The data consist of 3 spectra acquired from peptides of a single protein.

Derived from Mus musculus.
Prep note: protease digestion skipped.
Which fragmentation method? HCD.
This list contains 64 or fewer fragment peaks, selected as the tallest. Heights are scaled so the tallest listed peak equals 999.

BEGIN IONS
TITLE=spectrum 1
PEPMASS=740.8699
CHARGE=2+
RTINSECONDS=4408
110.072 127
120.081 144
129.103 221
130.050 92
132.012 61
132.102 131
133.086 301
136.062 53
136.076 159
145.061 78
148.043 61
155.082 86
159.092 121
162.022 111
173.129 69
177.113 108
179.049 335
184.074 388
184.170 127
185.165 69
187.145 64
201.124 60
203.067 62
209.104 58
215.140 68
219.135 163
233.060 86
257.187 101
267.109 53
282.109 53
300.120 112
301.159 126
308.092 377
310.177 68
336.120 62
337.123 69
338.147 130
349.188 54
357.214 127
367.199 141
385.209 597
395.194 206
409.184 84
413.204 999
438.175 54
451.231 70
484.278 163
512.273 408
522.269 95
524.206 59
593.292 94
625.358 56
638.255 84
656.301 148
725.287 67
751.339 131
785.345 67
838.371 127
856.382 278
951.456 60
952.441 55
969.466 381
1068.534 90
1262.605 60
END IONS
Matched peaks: y1 132.102, y2 219.135, y6 656.301, y7 785.345, y8 856.382, y9 969.466, y10 1068.534, b3 300.120, b4 413.204, b5 512.273, b6 625.358, b12 1262.605, y2-H2O 201.124, y8-H2O 838.371, y9-H2O 951.456, y9-NH3 952.441, b3-H2O 282.109, b4-H2O 395.194, a4 385.209, a5 484.278, internal-AEH 338.147, internal-AEHA 409.184, internal-HAND 438.175, internal-IAEH 451.231, Imm-H 110.072
Candidate: (-17.03)-QSTLVIAEHANDSL
ID confidence: 99%
Runners-up: -

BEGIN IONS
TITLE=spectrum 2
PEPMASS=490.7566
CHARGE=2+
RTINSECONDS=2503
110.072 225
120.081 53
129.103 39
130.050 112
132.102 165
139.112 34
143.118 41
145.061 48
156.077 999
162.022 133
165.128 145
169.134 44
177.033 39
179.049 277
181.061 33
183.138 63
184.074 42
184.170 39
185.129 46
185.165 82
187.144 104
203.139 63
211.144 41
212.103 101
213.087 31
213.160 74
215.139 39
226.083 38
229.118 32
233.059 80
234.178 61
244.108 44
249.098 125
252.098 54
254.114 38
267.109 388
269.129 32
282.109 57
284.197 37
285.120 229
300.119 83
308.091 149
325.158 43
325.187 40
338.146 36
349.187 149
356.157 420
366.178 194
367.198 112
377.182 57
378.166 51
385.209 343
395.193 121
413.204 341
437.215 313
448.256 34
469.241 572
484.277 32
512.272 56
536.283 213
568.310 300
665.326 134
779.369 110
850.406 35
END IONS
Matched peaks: y1 156.077, y2 285.120, y3 356.157, y4 469.241, y5 568.310, b3 300.119, b4 413.204, b5 512.272, y2-H2O 267.109, y3-H2O 338.146, b2-H2O 181.061, b3-H2O 282.109, b4-H2O 395.193, a4 385.209, a5 484.277, internal-IA 185.129, internal-LV-CO 185.165, internal-TL-CO 187.144, internal-LV 213.160, internal-TL 215.139, internal-VIA 284.197, Imm-H 110.072
Candidate: (-17.03)-QSTLVIAEH
ID confidence: 99%
Runners-up: -

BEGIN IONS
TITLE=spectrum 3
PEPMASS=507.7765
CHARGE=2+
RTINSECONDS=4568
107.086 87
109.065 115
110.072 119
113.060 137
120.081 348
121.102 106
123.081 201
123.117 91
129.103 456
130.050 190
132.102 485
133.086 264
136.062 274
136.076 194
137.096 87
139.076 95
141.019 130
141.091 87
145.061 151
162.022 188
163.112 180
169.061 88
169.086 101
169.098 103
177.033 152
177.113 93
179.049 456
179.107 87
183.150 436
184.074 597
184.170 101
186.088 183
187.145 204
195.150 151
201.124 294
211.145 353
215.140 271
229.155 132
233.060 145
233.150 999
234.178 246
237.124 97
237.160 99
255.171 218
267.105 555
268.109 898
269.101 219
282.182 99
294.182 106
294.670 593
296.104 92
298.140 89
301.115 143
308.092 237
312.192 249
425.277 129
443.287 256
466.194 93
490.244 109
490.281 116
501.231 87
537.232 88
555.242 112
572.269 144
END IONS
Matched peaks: y1 132.102, y2 233.150, y4 443.287, b2 186.088, b3 301.115, b5 501.231, b6 572.269, y2-H2O 215.140, y4-H2O 425.277, b2-NH3 169.061, b6-NH3 555.242, internal-LAP 282.182, internal-PIT-H2O 294.182, internal-PIT 312.192
Candidate: ANDSLAPITL
ID confidence: 99%
Runners-up: -

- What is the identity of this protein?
  Electron transfer flavoprotein subunit alpha, mitochondrial (Etfa, Q99LC5).

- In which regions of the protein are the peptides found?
  QSTLVIAEH (20-28), QSTLVIAEHANDSL (20-33), ANDSLAPITL (29-38).

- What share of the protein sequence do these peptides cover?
  The sequence coverage is 19 of 333 residues, equal to 6%.